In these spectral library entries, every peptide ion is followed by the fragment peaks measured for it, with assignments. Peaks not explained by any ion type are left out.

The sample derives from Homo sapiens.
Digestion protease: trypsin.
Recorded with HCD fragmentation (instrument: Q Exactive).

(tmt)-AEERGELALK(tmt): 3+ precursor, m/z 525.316
- 230.170 ... 100 cleaved tag
- 273.212 ... 9 a1
- 301.207 ... 11 b1
- 358.200 ... 9 b4²⁺
- 376.275 ... 89 y1
- 378.196 ... 7 b5-NH3²⁺
- 402.255 ... 10 a2
- 430.250 ... 23 b2
- 451.231 ... 25 b6²⁺
- 489.359 ... 38 y2
- 508.327 ... 5 y7²⁺
- 531.296 ... 11 a3
- 543.293 ... 5 b8²⁺
- 559.293 ... 11 b3
- 560.396 ... 41 y3
- 572.848 ... 24 y8²⁺
- 599.835 ... 4 b9²⁺
- 600.336 ... 5 b9²⁺ iso1
- 673.482 ... 14 y4
- 698.365 ... 12 b4-NH3
- 755.385 ... 15 b5-NH3
- 859.543 ... 4 y6
- 884.426 ... 23 b6-NH3
- 997.509 ... 8 b7-NH3
- 1085.587 ... 4 b8
P(correct): 0.99

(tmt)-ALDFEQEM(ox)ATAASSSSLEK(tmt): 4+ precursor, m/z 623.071
- 120.081 ... 6 Imm-F
- 173.128 ... 12 internal SL-CO
- 201.123 ... 4 internal SL
- 230.170 ... 30 cleaved tag
- 244.157 ... 5 y2-H2O²⁺
- 301.207 ... 5 b1
- 376.275 ... 70 y1
- 414.291 ... 5 b2
- 487.307 ... 19 y2-H2O
- 505.318 ... 100 y2
- 529.318 ... 20 b3
- 618.401 ... 20 y3
- 676.387 ... 11 b4
- 705.433 ... 9 y4
- 777.436 ... 3 a5
- 805.430 ... 16 b5
- 905.490 ... 3 a6
- 933.487 ... 12 b6
- 1062.528 ... 8 b7
P(correct): 0.90

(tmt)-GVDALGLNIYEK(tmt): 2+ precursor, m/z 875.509
- 136.076 ... 13 Imm-Y
- 171.113 ... 3 internal LG
- 228.134 ... 2 internal LN
- 230.170 ... 94 cleaved tag
- 287.192 ... 22 b1
- 358.264 ... 14 a2
- 376.276 ... 51 y1
- 386.260 ... 13 b2
- 487.309 ... 3 y2-H2O
- 501.287 ... 100 b3
- 505.318 ... 17 y2
- 572.325 ... 38 b4
- 657.414 ... 7 a5
- 668.382 ... 28 y3
- 685.407 ... 17 b5
- 742.431 ... 30 b6
- 781.465 ... 11 y4
- 827.518 ... 7 a7
- 855.508 ... 16 b7
- 866.503 ... 3 precursor-H2O²⁺
- 895.512 ... 16 y5
- 969.555 ... 36 b8
- 1008.590 ... 6 y6
- 1065.615 ... 19 y7
- 1082.642 ... 9 b9
- 1178.704 ... 8 y8
- 1249.734 ... 13 y9
- 1364.764 ... 6 y10
- 1374.751 ... 4 b11
P(correct): 0.99

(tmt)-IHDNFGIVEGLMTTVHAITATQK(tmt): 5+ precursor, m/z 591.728
- 120.081 ... 7 Imm-F
- 201.124 ... 4 internal TV
- 209.104 ... 9 internal HA
- 229.119 ... 4 internal VE
- 230.171 ... 16 cleaved tag
- 237.135 ... 3 internal VH
- 240.661 ... 4 b2²⁺
- 244.157 ... 5 y2-NH3²⁺
- 286.140 ... 10 internal VEG
- 298.174 ... 8 b3²⁺
- 315.260 ... 3 a1
- 322.189 ... 3 internal HAI
- 338.184 ... 3 internal TVH
- 343.255 ... 7 b1
- 355.196 ... 26 b4²⁺
- 376.277 ... 51 y1
- 409.221 ... 3 internal TVHA
- 419.725 ... 3 b5-H2O²⁺
- 428.730 ... 10 b5²⁺
- 448.234 ... 4 b6-H2O²⁺
- 448.728 ... 10 b6-NH3²⁺
- 457.241 ... 100 b6²⁺
- 480.314 ... 6 b2
- 487.309 ... 17 y2-NH3
- 504.335 ... 25 y2
- 513.784 ... 27 b7²⁺
- 563.317 ... 7 b8²⁺
- 595.342 ... 8 b3
- 605.384 ... 10 y3
- 627.839 ... 4 b9²⁺
- 656.350 ... 10 b10²⁺
- 658.411 ... 3 y4-H2O
- 676.422 ... 3 y4
- 709.385 ... 8 b4
- 759.459 ... 5 y5-H2O
- 777.471 ... 6 y5
- 856.450 ... 4 b5
- 872.546 ... 3 y6-H2O
- 890.553 ... 4 y6
- 913.475 ... 22 b6
- 943.575 ... 4 y7-H2O
- 961.592 ... 3 y7
- 998.563 ... 3 a7
- 1026.559 ... 14 b7
P(correct): 0.99

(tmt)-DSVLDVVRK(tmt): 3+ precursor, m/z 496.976
- 187.108 ... 6 internal SV
- 229.118 ... 5 internal LD
- 230.170 ... 97 cleaved tag
- 258.178 ... 3 y2-NH3²⁺
- 307.712 ... 3 y3-NH3²⁺
- 345.197 ... 19 b1
- 365.760 ... 100 y4²⁺
- 376.276 ... 44 y1
- 423.269 ... 3 y5²⁺
- 432.229 ... 23 b2
- 503.304 ... 12 a3
- 515.350 ... 24 y2-NH3
- 531.297 ... 39 b3
- 557.326 ... 3 b8²⁺
- 572.866 ... 31 y8²⁺
- 614.419 ... 26 y3-NH3
- 616.389 ... 3 a4
- 644.380 ... 18 b4
- 713.486 ... 9 y4-NH3
- 730.516 ... 2 y4
- 759.409 ... 92 b5
- 828.512 ... 7 y5-NH3
- 858.475 ... 14 b6
- 957.547 ... 2 b7
P(correct): 0.99